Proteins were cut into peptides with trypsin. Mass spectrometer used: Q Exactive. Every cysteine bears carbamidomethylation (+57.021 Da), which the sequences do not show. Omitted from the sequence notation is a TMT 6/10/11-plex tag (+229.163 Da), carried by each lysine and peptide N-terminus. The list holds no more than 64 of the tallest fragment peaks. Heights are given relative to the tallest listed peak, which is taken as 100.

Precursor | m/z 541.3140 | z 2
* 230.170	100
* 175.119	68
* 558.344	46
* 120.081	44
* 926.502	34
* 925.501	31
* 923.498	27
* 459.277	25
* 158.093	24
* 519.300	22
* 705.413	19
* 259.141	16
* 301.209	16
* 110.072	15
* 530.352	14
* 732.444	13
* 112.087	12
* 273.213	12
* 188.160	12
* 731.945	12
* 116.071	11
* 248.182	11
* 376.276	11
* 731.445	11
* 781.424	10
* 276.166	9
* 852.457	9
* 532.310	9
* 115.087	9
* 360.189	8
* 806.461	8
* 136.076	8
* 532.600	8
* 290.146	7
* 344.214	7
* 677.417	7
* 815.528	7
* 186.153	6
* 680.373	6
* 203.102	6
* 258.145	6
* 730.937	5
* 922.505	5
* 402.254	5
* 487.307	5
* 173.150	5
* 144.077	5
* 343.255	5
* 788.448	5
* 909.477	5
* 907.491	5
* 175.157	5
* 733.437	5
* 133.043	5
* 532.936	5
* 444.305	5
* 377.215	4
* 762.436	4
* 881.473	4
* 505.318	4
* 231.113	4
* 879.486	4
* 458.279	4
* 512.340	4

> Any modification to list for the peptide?
No, nothing to report.

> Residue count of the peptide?
Residue count: 8.

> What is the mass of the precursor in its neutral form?
Computed: 1080.613 Da. Method: (m/z − 1.00728) × 2.

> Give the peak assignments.
imm R-NH3 112.087; imm F 120.081; y1-NH3 158.093; y1 175.119; internal-TT 203.102; whole tag 230.170; internal-TGV 258.145; y2-NH3 259.141; a1 273.213; y2 276.166; b1 301.209; y3-NH3 360.189; y3 377.215; b2 402.254; b3 459.277; a4 530.352; p-H2O++ 532.310; b4 558.344; a5 677.417; y6 680.373; b5 705.413; y7 781.424; b6-H2O 788.448; b6 806.461

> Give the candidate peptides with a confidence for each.
ATGVFTTR (confident, 99%)

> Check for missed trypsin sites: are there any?
Zero.